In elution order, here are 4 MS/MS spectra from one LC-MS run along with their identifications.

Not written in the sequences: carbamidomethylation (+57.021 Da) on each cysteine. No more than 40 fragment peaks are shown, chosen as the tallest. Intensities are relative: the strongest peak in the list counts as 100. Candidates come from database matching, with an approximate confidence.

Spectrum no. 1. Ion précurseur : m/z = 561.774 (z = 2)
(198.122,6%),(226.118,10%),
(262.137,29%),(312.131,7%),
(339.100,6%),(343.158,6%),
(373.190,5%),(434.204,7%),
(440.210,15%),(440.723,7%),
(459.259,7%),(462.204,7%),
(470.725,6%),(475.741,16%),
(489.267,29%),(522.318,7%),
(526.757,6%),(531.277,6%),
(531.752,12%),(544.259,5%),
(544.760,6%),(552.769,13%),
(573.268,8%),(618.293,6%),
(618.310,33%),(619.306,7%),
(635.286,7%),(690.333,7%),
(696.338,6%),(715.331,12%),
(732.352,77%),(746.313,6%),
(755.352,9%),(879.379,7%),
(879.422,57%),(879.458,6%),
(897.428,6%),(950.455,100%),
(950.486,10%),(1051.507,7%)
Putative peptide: ATAFNEQVDK, probability 0.99
Residues the ladder does not order: Q7-V8, D9-K10
Ion assignments:
b3-H2O: 226.118
y2: 262.137
int(QVD): 343.158
b4-H2O: 373.190
int(TAFN): 434.204
y7²⁺: 440.210
y4: 489.267
precursor-H2O²⁺: 552.769
y5: 618.310
y6-NH3: 715.331
y6: 732.352
y7: 879.422
y8: 950.455
y9: 1051.507

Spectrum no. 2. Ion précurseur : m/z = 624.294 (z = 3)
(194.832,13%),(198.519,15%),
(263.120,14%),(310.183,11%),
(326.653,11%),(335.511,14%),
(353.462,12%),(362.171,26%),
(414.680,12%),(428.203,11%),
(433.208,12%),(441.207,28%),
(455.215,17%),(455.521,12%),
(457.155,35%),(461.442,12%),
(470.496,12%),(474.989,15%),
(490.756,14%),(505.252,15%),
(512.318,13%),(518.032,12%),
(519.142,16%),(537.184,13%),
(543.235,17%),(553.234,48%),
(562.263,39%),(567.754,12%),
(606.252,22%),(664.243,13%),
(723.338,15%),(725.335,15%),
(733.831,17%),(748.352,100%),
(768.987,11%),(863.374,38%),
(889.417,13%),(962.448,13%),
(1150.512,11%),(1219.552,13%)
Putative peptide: HMFHVAWVDPEDPYK, probability 0.90
Residues the ladder does not order: H1-H4, P10-K15
Ion assignments:
b5²⁺: 326.653
b6²⁺: 362.171
b7²⁺: 455.215
int(DPED): 457.155
b4: 553.234
b9²⁺: 562.263
b6: 723.338
y6: 748.352
y7: 863.374
y8: 962.448
y10: 1219.552

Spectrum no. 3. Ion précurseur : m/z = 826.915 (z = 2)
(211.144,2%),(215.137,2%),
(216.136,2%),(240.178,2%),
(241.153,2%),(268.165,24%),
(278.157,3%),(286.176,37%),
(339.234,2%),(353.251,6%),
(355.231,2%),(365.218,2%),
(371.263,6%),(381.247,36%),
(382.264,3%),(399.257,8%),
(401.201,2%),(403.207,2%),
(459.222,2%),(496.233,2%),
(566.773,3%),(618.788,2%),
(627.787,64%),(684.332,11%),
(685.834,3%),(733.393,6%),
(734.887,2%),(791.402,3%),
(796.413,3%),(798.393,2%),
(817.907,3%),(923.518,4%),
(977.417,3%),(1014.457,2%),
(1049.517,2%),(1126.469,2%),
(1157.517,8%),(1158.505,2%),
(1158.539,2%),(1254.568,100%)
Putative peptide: ALTLPGSSENEYIMK, probability 0.90
Residues the ladder does not order: L2-T3, G6-I13, M14-K15
Ion assignments:
int(LP): 211.144
int(LT): 215.137
b3-H2O: 268.165
y2: 278.157
b3: 286.176
a4: 371.263
b4-H2O: 381.247
b4: 399.257
y11-H2O²⁺: 618.788
y11²⁺: 627.787
y12²⁺: 684.332
y14²⁺: 791.402
precursor-H2O²⁺: 817.907
y10: 1157.517
y11: 1254.568

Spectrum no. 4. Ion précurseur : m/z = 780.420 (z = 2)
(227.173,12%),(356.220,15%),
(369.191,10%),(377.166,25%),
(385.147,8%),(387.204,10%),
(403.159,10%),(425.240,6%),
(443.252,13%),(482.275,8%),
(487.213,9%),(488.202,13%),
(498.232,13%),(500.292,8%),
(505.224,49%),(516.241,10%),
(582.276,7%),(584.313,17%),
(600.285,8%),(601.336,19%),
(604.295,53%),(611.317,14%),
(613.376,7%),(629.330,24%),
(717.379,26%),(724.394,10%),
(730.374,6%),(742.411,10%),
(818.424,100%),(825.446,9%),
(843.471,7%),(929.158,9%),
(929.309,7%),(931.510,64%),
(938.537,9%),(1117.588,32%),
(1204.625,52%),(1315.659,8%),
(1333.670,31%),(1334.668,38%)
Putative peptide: LLESWLTLVQDDK, probability 0.99
Residues the ladder does not order: D11-K13
Ion assignments:
b2: 227.173
b3: 356.220
int(SWL-H2O): 369.191
y3: 377.166
int(SWL): 387.204
int(ESW): 403.159
b4-H2O: 425.240
b4: 443.252
y4-H2O: 487.213
y4-NH3: 488.202
y4: 505.224
a5: 601.336
y5: 604.295
b5-H2O: 611.317
b5: 629.330
y6: 717.379
b6-H2O: 724.394
b6: 742.411
y7: 818.424
b7-H2O: 825.446
b7: 843.471
y8: 931.510
b8-H2O: 938.537
y9: 1117.588
y10: 1204.625
y11-H2O: 1315.659
y11: 1333.670
y11 isotope: 1334.668

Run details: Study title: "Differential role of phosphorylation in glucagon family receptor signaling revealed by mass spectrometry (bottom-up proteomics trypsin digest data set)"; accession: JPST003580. Sample from Homo sapiens. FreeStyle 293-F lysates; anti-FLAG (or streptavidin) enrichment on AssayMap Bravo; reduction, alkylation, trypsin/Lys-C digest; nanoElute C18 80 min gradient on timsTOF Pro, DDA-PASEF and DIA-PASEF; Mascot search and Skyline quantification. Sample details: strain: FreeStyle 293-F; material: cells; treatment: GIP (1-42); dose: 1 µM; time: 10 min. The protease used was trypsin.